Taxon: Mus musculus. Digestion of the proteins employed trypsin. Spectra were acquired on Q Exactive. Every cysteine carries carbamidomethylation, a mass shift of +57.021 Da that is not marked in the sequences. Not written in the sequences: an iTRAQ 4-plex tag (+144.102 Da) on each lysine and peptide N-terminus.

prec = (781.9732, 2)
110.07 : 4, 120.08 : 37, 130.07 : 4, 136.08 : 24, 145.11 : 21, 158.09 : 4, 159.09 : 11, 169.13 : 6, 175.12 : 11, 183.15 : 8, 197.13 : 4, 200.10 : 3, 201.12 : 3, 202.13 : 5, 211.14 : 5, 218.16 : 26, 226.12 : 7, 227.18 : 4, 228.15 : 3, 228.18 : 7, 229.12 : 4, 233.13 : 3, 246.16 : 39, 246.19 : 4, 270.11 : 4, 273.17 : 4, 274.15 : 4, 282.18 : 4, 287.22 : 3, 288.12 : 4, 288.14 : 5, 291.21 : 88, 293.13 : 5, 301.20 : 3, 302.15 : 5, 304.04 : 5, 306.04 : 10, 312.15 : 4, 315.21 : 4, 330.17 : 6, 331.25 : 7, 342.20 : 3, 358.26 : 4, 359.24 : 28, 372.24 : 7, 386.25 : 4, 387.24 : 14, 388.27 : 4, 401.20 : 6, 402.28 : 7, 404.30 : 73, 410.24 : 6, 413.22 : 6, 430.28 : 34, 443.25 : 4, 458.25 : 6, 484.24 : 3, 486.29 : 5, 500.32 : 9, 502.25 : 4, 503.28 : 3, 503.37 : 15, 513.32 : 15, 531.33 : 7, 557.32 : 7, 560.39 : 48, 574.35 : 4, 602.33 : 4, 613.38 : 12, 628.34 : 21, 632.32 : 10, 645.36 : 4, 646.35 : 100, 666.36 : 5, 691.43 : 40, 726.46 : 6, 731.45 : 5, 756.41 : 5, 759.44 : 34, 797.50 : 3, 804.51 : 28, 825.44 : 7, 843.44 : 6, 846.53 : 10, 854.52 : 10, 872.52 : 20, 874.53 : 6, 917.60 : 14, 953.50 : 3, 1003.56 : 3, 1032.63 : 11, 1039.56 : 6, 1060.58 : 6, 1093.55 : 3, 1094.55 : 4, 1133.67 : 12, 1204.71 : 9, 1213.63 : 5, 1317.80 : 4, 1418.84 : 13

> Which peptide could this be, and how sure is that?
TLATDILMGVLK
Match probability: 0.99

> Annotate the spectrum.
145.11 is whole tag, 201.12 is DI-CO internal, 218.16 is a1, 227.18 is IL internal, 229.12 is DI internal, 246.16 is b1, 270.11 is ATD-H2O internal, 288.12 is ATD internal, 288.14 is MGV internal, 291.21 is y1, 302.15 is LMG internal, 312.15 is TDI-H2O internal, 330.17 is TDI internal, 331.25 is a2, 342.20 is DIL internal, 359.24 is b2, 402.28 is a3, 404.30 is y2, 430.28 is b3, 443.25 is TDIL internal, 503.37 is y3, 513.32 is b4-H2O, 531.33 is b4, 560.39 is y4, 628.34 is b5-H2O, 646.35 is b5, 691.43 is y5, 759.44 is b6, 804.51 is y6, 872.52 is b7, 917.60 is y7, 1003.56 is b8, 1032.63 is y8, 1060.58 is b9, 1133.67 is y9, 1204.71 is y10, 1317.80 is y11